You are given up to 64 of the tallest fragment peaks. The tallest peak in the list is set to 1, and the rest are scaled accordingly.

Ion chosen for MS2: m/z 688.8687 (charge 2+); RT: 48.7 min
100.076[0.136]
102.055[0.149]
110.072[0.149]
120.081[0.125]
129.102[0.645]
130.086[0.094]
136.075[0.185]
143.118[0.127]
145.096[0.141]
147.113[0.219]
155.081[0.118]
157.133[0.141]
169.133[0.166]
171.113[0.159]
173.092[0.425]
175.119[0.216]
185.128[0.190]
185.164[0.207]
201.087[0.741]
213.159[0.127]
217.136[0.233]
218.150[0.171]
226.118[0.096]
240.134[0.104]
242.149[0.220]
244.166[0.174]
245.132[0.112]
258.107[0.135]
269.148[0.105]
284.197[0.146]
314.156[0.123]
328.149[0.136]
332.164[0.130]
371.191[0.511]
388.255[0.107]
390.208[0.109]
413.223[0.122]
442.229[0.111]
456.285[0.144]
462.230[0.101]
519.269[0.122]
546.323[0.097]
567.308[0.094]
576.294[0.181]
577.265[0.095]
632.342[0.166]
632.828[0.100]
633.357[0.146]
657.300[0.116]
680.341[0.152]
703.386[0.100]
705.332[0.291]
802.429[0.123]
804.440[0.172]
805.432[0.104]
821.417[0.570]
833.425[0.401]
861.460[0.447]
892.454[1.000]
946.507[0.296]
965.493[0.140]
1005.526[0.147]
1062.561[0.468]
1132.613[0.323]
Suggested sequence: IMSVIKEWGTGR (prob. 0.99)
Precursor error: -3.9 ppm
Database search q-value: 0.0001
Source protein: Sarcoplasmic/endoplasmic reticulum calcium ATPase 1 (Atp2a1, Q8R429)
Residues: 545-556
Organism: Mus musculus
Order not fixed by the main ion series: I1-M2, G9-G11
Fragment assignments:
y7: 833.425
y10: 1132.613
y8: 946.507
y6: 705.332
a2: 217.136
y1: 175.119
y5: 576.294
imm(E): 102.055
b3: 332.164
b3-H2O: 314.156
b4-H2O: 413.223
b2: 245.132
y4: 390.208
Further peaks fit a co-eluting peptide: AEIGIAMGSGTAVAK (2+, m/z 688.37): y1 147.113, b2 201.087, y2 218.150, b4 371.191, y4 388.255, y6 546.323, y7 633.357, y9 821.417, y10 892.454, y12 1062.561

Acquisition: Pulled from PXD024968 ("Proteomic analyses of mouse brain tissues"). Species sampled: Mus musculus. Proteolytic enzyme: trypsin. Instrument: Q Exactive HF (fragmentation by HCD).